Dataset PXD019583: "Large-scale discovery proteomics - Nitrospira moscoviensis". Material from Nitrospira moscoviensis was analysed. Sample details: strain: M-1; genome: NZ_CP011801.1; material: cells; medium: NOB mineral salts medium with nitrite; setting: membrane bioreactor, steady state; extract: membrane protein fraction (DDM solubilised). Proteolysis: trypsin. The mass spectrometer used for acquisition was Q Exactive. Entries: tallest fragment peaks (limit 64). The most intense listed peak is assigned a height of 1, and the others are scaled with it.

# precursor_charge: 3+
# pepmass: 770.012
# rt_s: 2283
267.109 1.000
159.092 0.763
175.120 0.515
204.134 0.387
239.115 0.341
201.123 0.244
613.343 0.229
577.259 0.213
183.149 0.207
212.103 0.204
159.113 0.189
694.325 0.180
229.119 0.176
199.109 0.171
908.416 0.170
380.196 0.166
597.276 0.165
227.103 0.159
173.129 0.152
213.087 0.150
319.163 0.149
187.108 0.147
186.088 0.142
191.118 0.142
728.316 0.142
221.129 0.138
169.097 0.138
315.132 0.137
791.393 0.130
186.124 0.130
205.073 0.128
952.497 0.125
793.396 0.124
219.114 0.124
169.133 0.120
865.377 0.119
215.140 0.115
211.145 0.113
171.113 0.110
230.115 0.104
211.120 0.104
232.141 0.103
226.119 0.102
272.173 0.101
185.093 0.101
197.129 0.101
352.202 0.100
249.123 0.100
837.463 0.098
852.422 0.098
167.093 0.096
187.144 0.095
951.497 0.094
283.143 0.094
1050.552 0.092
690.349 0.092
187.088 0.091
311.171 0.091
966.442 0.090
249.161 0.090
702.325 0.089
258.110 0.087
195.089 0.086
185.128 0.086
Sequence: [Formyl]-THIGQEVDFTWTHMFMDGK (prob. 70%); T[Formyl]HIGQEVDFTWTHMFMDGK (prob. 10%)
Marked peaks for the first candidate:
159.092	immonium W
186.124	y_2-H2O
187.108	y_2-NH3
204.134	y_2
219.114	b_4^2+
239.115	a_2
267.109	b_2
283.143	b_5^2+
315.132	internal-GQE
319.163	y_3
352.202	a_3
380.196	b_3
597.276	y_5
694.325	b_6
728.316	y_6
793.396	b_7
865.377	y_7
908.416	b_8